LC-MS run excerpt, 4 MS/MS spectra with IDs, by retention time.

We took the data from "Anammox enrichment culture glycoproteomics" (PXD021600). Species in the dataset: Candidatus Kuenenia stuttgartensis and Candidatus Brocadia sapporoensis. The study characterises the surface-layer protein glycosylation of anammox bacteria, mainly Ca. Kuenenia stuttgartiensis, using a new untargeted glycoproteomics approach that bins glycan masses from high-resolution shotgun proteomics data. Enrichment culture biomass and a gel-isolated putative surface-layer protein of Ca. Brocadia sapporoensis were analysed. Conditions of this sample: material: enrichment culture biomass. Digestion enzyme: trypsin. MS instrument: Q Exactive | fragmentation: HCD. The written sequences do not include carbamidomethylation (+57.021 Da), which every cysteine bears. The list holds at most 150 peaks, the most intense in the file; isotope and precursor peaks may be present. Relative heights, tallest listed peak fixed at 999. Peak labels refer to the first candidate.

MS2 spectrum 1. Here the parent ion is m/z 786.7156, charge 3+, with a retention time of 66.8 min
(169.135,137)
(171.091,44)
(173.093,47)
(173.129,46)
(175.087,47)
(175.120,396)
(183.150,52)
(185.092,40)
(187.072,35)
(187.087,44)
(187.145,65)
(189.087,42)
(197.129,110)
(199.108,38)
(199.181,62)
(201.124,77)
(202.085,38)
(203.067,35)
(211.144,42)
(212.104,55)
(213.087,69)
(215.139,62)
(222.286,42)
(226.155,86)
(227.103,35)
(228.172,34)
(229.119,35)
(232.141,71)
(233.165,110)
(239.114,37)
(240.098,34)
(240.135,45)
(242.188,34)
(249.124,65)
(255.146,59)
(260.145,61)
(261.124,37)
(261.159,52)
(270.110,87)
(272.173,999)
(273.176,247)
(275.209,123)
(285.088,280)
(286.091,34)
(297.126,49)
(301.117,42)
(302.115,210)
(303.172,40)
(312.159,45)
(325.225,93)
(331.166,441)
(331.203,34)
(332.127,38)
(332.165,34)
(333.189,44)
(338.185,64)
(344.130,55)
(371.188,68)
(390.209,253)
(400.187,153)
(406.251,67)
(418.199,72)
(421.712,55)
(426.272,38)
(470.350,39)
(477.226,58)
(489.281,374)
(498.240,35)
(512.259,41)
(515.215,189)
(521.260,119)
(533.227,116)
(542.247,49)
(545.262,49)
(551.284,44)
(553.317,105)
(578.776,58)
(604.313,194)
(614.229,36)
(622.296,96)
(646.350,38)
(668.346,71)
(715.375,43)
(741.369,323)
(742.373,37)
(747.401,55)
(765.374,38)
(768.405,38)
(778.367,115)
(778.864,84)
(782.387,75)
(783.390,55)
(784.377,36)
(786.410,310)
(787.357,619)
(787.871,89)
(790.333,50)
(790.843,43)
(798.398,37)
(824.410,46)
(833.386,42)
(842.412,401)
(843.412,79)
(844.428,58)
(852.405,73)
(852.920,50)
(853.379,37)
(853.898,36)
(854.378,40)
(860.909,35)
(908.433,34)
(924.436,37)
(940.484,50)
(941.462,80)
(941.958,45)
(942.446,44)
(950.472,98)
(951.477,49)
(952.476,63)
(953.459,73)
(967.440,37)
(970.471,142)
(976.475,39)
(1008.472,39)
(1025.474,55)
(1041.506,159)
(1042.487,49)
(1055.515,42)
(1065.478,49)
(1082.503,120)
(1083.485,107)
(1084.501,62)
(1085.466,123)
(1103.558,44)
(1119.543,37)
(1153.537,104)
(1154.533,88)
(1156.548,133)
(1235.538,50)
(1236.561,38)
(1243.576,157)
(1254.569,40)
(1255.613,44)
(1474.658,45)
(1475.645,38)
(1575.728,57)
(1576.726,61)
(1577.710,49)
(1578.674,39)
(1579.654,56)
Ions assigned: 275.209 (y2 +KK) | 406.251 (y3 +M) | 553.317 (y4 +F) | 668.346 (y5 +D) | 782.387 (y6 +N) | 1025.474 (y8 +NE) | 1082.503 (y9 +G) | 1153.537 (y10 +A) | 1254.569 (y11 +T) | 1474.658 (y13 +GY) | 852.405 (y15^2+ +KT) | 950.472 (y17^2+ +PV) | 940.484 (b9) | 1103.558 (b10 +Y) | 1575.728 (b15) | 765.374 (y6-17) | 1065.478 (y9-17) | 533.227 (y9-17^2+) | 1236.561 (y11-18) | 941.462 (y17-18^2+) | 967.440 (b18-18^2+) | 783.390 (y6 13C) | 941.958 (y17-18^2+ 13C) | 1154.533 (y10 13C) | 1576.726 (b15 13C)
ID: GVWDPVKTGYTAGNENDFMKK at M+1
Conf.: 90%
Theoretical neutral mass: 2356.1158 Da; Explained intensity: 13%; Neutral mass: 2357.125 Da (M+1 peak)

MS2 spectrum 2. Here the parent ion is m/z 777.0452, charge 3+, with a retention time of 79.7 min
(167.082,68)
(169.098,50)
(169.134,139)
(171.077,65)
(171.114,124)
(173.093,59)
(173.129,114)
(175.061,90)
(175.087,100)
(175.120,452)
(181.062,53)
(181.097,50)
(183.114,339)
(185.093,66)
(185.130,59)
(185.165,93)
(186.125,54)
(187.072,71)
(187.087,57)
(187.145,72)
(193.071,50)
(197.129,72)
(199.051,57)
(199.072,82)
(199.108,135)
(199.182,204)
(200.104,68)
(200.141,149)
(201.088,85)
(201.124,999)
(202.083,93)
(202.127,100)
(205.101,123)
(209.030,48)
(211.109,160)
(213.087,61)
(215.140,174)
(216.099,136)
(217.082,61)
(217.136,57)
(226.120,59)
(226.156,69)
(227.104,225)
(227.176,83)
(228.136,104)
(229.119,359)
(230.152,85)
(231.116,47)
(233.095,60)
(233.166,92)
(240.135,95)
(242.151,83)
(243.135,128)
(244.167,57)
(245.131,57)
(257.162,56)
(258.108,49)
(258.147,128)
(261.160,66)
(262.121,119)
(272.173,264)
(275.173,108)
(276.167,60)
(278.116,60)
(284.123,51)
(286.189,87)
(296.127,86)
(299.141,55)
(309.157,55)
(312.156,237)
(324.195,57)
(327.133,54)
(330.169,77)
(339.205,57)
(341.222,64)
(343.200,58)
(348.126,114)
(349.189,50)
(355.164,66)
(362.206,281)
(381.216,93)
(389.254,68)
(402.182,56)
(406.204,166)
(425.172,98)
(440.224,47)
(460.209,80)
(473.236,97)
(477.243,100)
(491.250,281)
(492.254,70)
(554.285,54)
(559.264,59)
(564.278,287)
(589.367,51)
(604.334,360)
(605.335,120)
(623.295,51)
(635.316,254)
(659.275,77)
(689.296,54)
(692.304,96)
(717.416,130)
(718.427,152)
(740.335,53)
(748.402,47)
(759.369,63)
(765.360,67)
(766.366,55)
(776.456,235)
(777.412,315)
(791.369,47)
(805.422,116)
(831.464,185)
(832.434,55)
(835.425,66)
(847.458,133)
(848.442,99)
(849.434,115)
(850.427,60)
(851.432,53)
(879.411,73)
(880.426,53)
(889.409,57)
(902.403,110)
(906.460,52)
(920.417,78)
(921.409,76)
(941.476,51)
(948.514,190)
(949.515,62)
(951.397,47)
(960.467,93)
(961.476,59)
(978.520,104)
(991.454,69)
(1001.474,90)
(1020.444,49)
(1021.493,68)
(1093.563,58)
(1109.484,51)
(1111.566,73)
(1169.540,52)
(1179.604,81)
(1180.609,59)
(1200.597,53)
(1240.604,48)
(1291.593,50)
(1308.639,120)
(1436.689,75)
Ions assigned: 275.173 (y2 +QK) | 362.206 (y3 +S) | 491.250 (y4 +E) | 604.334 (y5 +I) | 717.416 (y6 +I) | 831.464 (y7 +N) | 978.520 (y8 +F) | 1179.604 (y10 +SN) | 1308.639 (y11 +E) | 229.119 (b2 +EV) | 330.169 (b3 +T) | 920.417 (b8) | 257.162 (y2-18) | 258.147 (y2-17) | 173.093 (y3-17^2+) | 473.236 (y4-18) | 211.109 (b2-18) | 312.156 (b3-18) | 659.275 (b6-18) | 902.403 (b8-18) | 1001.474 (b9-18) | 740.335 (b13-17^2+) | 201.124 (a2) | 341.222 (internal-NII) | 343.200 (internal-KDV) | 348.126 (internal-TMD) | 460.209 (internal-DTKD) | 202.127 (a2 13C) | 492.254 (y4 13C) | 605.335 (y5 13C) | 1180.609 (y10 13C)
ID: EVTMDTKDVESNFNIIESQK at M+2
Conf.: 98%
Theoretical neutral mass: 2326.0999 Da; Explained intensity: 31%; Neutral mass: 2328.114 Da (M+2 peak)

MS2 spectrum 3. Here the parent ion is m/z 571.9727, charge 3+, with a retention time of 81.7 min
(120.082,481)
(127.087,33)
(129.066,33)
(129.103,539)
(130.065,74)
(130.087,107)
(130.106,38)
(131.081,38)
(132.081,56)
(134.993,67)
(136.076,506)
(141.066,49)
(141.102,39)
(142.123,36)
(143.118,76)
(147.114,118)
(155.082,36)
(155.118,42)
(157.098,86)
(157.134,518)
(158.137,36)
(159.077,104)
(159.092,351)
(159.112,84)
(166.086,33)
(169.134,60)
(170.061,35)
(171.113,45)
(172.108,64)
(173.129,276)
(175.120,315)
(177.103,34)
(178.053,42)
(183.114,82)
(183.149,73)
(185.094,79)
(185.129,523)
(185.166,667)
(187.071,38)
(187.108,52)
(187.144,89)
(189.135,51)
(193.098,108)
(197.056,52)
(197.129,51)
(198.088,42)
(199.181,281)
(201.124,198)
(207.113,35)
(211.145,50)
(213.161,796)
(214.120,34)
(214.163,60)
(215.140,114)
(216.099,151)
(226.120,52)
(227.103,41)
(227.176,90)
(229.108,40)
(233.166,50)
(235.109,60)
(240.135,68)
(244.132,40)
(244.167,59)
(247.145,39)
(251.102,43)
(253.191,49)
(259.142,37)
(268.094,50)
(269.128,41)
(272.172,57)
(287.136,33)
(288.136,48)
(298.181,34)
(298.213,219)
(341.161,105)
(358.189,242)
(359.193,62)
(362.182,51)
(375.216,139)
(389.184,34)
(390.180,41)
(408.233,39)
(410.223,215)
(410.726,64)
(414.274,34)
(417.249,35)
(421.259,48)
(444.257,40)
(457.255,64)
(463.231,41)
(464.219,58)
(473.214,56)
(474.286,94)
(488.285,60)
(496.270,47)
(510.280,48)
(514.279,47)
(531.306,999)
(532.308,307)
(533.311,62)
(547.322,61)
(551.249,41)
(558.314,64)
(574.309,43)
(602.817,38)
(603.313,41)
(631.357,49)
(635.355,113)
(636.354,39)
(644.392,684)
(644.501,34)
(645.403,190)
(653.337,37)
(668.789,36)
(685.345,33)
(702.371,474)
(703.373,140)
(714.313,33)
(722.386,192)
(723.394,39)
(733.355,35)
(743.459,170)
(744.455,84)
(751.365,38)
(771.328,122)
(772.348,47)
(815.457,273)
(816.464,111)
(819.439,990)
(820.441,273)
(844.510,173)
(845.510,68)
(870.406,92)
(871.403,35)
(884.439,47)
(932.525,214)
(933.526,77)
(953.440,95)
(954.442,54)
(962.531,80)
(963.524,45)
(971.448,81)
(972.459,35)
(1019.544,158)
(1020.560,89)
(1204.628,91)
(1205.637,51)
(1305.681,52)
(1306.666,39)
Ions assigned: 189.135 (y1 +R(me)) | 375.216 (y2 +W) | 474.286 (y3 +V) | 531.306 (y4 +G) | 644.392 (y5 +L) | 743.459 (y6 +V) | 844.510 (y7 +T) | 464.219 (b4) | 714.313 (b6 +YS) | 771.328 (b7 +G) | 870.406 (b8 +V) | 971.448 (b9 +T) | 172.108 (y1-17) | 358.189 (y2-17) | 457.255 (y3-17) | 514.279 (y4-17) | 953.440 (b9-18) | 193.098 (a2) | 226.120 (internal-SGV-18) | 244.132 (internal-SGV) | 136.076 (imm Y) | 159.092 (imm W) | 359.193 (y2-17 13C) | 532.308 (y4 13C) | 533.311 (y4 13C2) | 845.510 (y7 13C) | 871.403 (b8 13C) | 954.442 (b9-18 13C) | 972.459 (b9 13C)
ID: GYKDYSGVTVLGVWR(me)
Conf.: 85%
Alternative assignments: something unlisted [15%]
Theoretical neutral mass: 1712.8886 Da; Explained intensity: 27%; Neutral mass: 1712.896 Da

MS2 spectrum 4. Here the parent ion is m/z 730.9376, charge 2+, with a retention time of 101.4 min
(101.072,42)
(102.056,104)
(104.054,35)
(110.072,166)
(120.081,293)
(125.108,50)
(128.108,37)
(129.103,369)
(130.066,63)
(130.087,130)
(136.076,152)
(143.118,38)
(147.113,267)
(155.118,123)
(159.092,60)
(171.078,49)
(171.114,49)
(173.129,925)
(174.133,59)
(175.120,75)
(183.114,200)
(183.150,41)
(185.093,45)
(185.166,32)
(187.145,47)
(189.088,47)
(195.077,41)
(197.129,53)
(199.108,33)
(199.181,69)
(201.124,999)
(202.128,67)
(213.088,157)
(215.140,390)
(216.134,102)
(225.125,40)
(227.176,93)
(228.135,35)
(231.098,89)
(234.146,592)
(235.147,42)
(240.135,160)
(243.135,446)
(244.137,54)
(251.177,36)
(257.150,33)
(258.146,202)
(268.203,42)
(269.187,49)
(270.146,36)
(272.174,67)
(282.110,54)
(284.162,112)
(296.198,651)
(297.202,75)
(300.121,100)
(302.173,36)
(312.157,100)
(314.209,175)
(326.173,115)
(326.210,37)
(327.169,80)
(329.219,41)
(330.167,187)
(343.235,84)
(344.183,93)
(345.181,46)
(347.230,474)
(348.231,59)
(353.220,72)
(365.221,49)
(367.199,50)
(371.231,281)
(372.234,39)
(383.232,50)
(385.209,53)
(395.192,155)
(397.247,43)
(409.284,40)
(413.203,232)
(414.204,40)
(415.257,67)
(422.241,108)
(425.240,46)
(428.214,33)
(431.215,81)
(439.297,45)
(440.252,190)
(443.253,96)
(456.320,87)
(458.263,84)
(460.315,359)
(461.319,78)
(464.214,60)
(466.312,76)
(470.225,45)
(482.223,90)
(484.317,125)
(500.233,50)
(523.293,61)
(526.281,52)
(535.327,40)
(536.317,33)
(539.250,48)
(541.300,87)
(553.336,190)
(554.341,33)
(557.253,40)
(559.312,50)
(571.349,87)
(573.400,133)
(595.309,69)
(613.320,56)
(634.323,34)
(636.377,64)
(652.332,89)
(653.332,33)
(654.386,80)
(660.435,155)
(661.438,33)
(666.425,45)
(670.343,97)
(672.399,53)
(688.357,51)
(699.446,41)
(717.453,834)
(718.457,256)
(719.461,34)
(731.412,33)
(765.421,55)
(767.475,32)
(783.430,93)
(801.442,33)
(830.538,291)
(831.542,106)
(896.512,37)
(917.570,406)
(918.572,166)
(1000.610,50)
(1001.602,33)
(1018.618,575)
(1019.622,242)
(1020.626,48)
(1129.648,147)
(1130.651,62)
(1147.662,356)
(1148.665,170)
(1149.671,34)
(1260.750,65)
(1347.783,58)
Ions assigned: 147.113 (y1 +K) | 234.146 (y2 +S) | 347.230 (y3 +L) | 460.315 (y4 +L) | 573.400 (y5 +L) | 660.435 (y6 +S) | 717.453 (y7 +G) | 830.538 (y8 +I) | 917.570 (y9 +S) | 1018.618 (y10 +T) | 1147.662 (y11 +E) | 1260.750 (y12 +I) | 1347.783 (y13 +S) | 201.124 (b2 +LS) | 314.209 (b3 +I) | 443.253 (b4 +E) | 801.442 (b8) | 129.103 (y1-18) | 130.087 (y1-17) | 216.134 (y2-18) | 329.219 (y3-18) | 699.446 (y7-18) | 1000.610 (y10-18) | 1129.648 (y11-18) | 183.114 (b2-18) | 296.198 (b3-18) | 425.240 (b4-18) | 613.320 (b6-18) | 783.430 (b8-18) | 173.129 (a2) | 415.257 (a4) | 143.118 (internal-IG-28) | 171.078 (internal-TS-18) | 171.114 (internal-IG) | 189.088 (internal-TS) | 199.181 (internal-LL-28) | 213.088 (internal-ET-18) | 215.140 (internal-IE-28) | 225.125 (internal-IE-18) | 227.176 (internal-LL) | 231.098 (internal-ET) | 240.135 (internal-SIG-18) | 243.135 (internal-IE) | 258.146 (internal-SIG) | 284.162 (internal-TSI-18) | 302.173 (internal-TSI) | 312.157 (internal-SIE-18) | 326.173 (internal-IET-18) | 330.167 (internal-SIE) | 344.183 (internal-IET) | 345.181 (internal-SIGS) | 371.231 (internal-IGSL) | 431.215 (internal-SIET) | 102.056 (imm E) | 174.133 (a2 13C) | 202.128 (b2 13C) | 235.147 (y2 13C) | 244.137 (internal-IE 13C) | 297.202 (b3-18 13C) | 348.231 (y3 13C) | 372.234 (internal-IGSL 13C) | 461.319 (y4 13C) | 661.438 (y6 13C) | 718.457 (y7 13C) | 719.461 (y7 13C2) | 831.542 (y8 13C) | 918.572 (y9 13C) | 1019.622 (y10 13C) | 1020.626 (y10 13C2) | 1130.651 (y11-18 13C) | 1148.665 (y11 13C) | 1149.671 (y11 13C2)
ID: LSIETSIGSLLLSK
Conf.: 99%
Theoretical neutral mass: 1459.8498 Da; Explained intensity: 71%; Neutral mass: 1459.861 Da